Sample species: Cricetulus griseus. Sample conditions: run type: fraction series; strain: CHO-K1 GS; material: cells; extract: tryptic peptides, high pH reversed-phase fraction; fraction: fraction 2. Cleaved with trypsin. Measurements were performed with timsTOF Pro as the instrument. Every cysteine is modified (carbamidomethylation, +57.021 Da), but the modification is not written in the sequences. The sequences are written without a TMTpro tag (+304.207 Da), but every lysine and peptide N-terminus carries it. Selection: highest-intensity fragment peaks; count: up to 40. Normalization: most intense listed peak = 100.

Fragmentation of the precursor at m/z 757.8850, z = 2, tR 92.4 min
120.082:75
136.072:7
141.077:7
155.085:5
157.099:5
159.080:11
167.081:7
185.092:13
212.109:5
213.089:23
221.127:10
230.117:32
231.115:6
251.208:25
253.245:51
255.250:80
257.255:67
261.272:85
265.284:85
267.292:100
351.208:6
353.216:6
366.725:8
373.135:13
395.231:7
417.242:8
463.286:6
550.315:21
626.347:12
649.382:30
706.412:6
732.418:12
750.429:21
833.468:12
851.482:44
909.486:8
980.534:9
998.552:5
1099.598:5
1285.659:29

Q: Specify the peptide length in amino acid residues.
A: 12 residues in total.

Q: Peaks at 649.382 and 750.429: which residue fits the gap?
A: The gap amounts to 101.047; the matching residue is threonine (T) at residue mass 101.048.

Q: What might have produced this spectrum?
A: ASSVTTFTGEPN, confident

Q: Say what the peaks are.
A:
120.082,immonium F
213.089,y(2)-NH3
230.117,y(2)
463.286,b(2)
550.315,b(3)
649.382,b(4)
732.418,b(5)-H2O
750.429,b(5)
833.468,b(6)-H2O
851.482,b(6)
980.534,b(7)-H2O
998.552,b(7)
1099.598,b(8)
1285.659,b(10)

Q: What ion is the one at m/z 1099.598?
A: m/z 1099.598 is due to b(8), that is, the first 8 residues (ASSVTTFT), charge 1+.

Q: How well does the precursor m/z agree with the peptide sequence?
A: -2.0 ppm, based on a calculated m/z of 757.8865.

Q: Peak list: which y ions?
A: y2.

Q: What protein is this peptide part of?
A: Cysteine-rich protein 1 (H671_5g13726, A0A061I022), residues 117 to 128 (not unique: other genes encoding it, 2).